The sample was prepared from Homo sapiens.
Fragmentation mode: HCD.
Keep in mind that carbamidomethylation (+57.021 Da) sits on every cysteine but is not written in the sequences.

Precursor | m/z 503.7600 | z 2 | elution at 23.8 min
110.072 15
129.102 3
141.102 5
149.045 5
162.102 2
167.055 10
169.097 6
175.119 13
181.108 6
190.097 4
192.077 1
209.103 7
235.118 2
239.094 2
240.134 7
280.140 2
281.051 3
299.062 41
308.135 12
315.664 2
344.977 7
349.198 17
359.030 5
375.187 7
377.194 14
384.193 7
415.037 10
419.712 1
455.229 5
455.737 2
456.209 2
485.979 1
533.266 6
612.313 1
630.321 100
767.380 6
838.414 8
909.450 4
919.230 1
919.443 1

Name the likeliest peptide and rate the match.
- PAAHPGVSDR (0.90)

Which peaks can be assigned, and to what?
110.072 (H immonium) | 141.102 (a2) | 169.097 (b2) | 175.119 (y1) | 181.108 (int AH-CO) | 209.103 (int AH) | 235.118 (int HP) | 240.134 (b3) | 280.140 (int AAH) | 315.664 (y6²⁺) | 349.198 (a4) | 375.187 (y7-H2O²⁺) | 377.194 (b4) | 384.193 (y7²⁺) | 419.712 (y8²⁺) | 455.229 (y9²⁺) | 456.209 (int PGVSD) | 533.266 (y5) | 612.313 (y6-H2O) | 630.321 (y6) | 767.380 (y7) | 838.414 (y8) | 909.450 (y9)

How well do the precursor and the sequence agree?
The calculated value is m/z 503.7569, and the resulting error is +6.2 ppm.